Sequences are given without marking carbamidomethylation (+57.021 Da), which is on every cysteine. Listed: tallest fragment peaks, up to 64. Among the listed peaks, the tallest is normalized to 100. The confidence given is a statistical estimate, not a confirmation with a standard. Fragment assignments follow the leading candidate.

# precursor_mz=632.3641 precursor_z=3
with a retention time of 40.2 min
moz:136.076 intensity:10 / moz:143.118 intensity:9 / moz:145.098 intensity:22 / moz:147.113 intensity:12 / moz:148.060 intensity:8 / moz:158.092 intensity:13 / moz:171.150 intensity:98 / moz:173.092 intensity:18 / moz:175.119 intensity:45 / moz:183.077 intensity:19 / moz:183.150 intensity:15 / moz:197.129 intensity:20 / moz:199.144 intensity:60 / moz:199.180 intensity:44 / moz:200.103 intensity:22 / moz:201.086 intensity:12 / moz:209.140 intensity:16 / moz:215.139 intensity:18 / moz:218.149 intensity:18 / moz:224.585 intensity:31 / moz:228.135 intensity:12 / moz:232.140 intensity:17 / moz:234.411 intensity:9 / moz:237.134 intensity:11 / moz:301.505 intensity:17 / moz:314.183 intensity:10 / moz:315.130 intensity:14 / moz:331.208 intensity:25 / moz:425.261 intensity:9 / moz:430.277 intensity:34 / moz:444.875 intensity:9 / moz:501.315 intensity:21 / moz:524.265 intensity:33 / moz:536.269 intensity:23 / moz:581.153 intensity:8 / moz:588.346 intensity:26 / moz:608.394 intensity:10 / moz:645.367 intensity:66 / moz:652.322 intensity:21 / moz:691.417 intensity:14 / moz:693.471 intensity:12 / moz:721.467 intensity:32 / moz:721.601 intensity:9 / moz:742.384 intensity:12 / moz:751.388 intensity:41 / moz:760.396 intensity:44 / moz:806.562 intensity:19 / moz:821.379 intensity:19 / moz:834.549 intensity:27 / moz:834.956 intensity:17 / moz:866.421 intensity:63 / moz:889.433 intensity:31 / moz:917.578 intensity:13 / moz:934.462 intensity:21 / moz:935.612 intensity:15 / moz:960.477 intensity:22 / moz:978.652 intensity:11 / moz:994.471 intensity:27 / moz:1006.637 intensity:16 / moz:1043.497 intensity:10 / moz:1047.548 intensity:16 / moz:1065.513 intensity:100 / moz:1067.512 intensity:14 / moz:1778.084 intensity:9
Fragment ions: none made
Peptide: no peptide assigned

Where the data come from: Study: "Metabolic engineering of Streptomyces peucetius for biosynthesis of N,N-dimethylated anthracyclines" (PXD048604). Species sampled: Streptomyces peucetius subsp. caesius. Digested with trypsin. Mass spectrometer Q Exactive HF, fragmentation HCD.